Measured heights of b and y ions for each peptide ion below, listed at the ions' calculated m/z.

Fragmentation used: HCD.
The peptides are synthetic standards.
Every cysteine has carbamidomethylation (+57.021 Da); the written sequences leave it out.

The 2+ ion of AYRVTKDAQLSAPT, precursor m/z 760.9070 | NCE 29
217.118(10000)[y2] 235.108(100)[b2] 288.155(1100)[y3] 375.187(100)[y4]
391.209(500)[b3] 417.727(200)[b7^2] 453.246(200)[b8^2] 488.271(200)[y5]
490.277(400)[b4] 517.275(500)[b9^2] 565.806(400)[y11^2] 573.817(600)[b10^2]
591.325(800)[b5] 617.333(500)[b11^2] 643.857(1300)[y12^2] 652.852(1899)[b12^2]
701.378(300)[b13^2] 719.420(300)[b6] 834.447(900)[b7] 905.484(400)[b8]
1033.542(700)[b9] 1146.627(600)[b10] 1233.659(600)[b11] 1286.706(200)[y12]
1304.696(3000)[b12]

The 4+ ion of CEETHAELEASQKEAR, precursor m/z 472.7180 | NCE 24
175.119(1000)[y1] 246.156(1700)[y2] 290.081(1899)[b2] 329.118(2000)[b5^2]
359.696(300)[y6^2] 364.637(1100)[b6^2] 375.199(1500)[y3] 395.214(3799)[y7^2]
419.123(500)[b3] 429.158(1000)[b7^2] 456.900(2200)[y12^3] 485.700(300)[b8^2]
490.583(3601)[y13^3] 503.294(1801)[y4] 516.278(3000)[y9^2] 533.597(10000)[y14^3]
548.239(1000)[b14^3] 550.222(1700)[b9^2] 576.611(4099)[y15^3] 580.799(2800)[y10^2]
585.740(1000)[b10^2] 718.384(500)[y6] 735.371(400)[y13^2]

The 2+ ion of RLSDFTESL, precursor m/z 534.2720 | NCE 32
132.102(4299)[y1] 219.134(6602)[y2] 270.192(200)[b2] 348.177(200)[y3]
357.224(300)[b3] 360.687(400)[b6^2] 468.725(200)[b8^2] 472.251(4600)[b4]
619.320(3601)[b5] 720.367(3999)[b6] 849.410(10000)[b7] 936.442(3000)[b8]

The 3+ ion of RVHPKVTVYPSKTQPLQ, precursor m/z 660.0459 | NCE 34
147.076(6401)[y1] 256.177(600)[b2] 260.160(1000)[y2] 309.695(2100)[b5^2]
357.213(2900)[y3] 359.230(3000)[b6^2] 393.236(10000)[b3] 409.753(2100)[b7^2]
449.753(1000)[y8^2] 459.288(2500)[b8^2] 485.272(700)[y4] 490.288(500)[b4]
540.819(900)[b9^2] 586.320(300)[y5] 589.346(500)[b10^2] 618.383(2000)[b5]
714.414(400)[y6] 717.452(1400)[b6] 747.433(600)[b13^2] 801.446(1100)[y7]
811.462(600)[b14^2] 818.500(500)[b7] 898.499(5601)[y8] 917.568(1000)[b8]
1061.563(1899)[y9] 1080.631(1600)[b9] 1261.679(300)[y11]

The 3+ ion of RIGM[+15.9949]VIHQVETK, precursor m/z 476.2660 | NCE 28
147.113(300)[y1] 248.160(1000)[y2] 371.198(400)[y6^2] 412.234(300)[b7^2]
474.249(300)[b4] 476.271(10000)[y4] 477.274(100)[y8^2] 525.797(500)[b9^2]
573.318(600)[b5] 590.319(1500)[b10^2] 604.330(300)[y5] 640.843(200)[b11^2]
686.402(300)[b6] 741.389(600)[y6] 823.461(200)[b7]

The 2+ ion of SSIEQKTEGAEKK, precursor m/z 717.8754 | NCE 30
147.113(6665)[y1] 275.208(8887)[y2] 288.155(2222)[b3] 417.198(3333)[b4]
532.309(6665)[y5] 574.301(3333)[y10^2] 630.843(8887)[y11^2] 661.352(3333)[y6]
674.359(3333)[y12^2] 762.399(10000)[y7] 774.399(3333)[b7] 890.494(10000)[y8]
1018.553(6665)[y9] 1147.595(5557)[y10] 1160.543(5557)[b11] 1288.638(3333)[b12]

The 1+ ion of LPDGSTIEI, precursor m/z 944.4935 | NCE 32
211.144(1666)[b2] 261.145(833)[y2] 326.171(2834)[b3] 374.229(500)[y3]
383.193(4333)[b4] 470.225(4333)[b5] 571.272(10000)[b6] 684.356(3999)[b7]
813.399(5166)[b8] 831.409(5166)[y8]

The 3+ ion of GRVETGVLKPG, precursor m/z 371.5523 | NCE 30
173.092(10000)[y2] 207.639(200)[y4^2] 214.130(2000)[b2] 257.173(300)[y5^2]
301.187(2600)[y3] 313.198(1400)[b3] 414.271(3301)[y4] 442.241(3799)[b4]
513.340(600)[y5] 543.289(400)[b5] 570.361(1000)[y6] 600.310(7202)[b6]
699.378(400)[b7]

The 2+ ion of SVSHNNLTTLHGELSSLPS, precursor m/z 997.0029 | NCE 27
203.103(6963)[y2] 316.187(893)[y3] 411.199(893)[b4] 525.242(714)[b5]
602.807(893)[b11^2] 603.335(357)[y6] 631.318(714)[b12^2] 639.284(714)[b6]
695.839(3394)[b13^2] 752.369(6250)[b7] 789.399(357)[y8] 795.897(3215)[b15^2]
839.413(6069)[b16^2] 853.416(536)[b8] 860.437(357)[y16^2] 895.955(10000)[b17^2]
903.953(714)[y17^2] 926.458(1250)[y9] 944.482(1250)[b18^2] 954.464(536)[b9]
1039.542(536)[y10] 1067.548(1250)[b10] 1140.589(536)[y11] 1204.607(1428)[b11]
1241.637(536)[y12] 1354.721(179)[y13] 1390.671(536)[b13] 1468.764(179)[y14]
1503.755(357)[b14] 1582.807(179)[y15] 1790.903(714)[b17]

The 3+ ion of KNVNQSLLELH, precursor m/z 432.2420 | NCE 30
156.077(10000)[y1] 228.632(400)[b4^2] 256.147(500)[y4^2] 269.161(2500)[y2]
292.661(500)[b5^2] 312.689(200)[y5^2] 336.177(300)[b6^2] 342.214(600)[b3]
398.203(1400)[y3] 456.257(700)[b4] 511.287(3999)[y4] 584.315(1000)[b5]
624.372(1400)[y5] 671.347(700)[b6] 711.404(700)[y6] 784.431(200)[b7]

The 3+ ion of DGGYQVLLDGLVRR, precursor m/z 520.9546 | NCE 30
173.056(1600)[b2] 175.119(600)[y1] 230.077(2000)[b3] 300.701(2700)[y5^2]
358.214(500)[y6^2] 393.140(700)[b4] 414.756(1500)[y7^2] 471.298(5698)[y8^2]
520.832(9800)[y9^2] 584.862(10000)[y10^2] 600.394(1300)[y5] 620.267(100)[b6]
666.393(3101)[y11^2] 694.904(3999)[y12^2] 715.421(200)[y6] 723.415(900)[y13^2]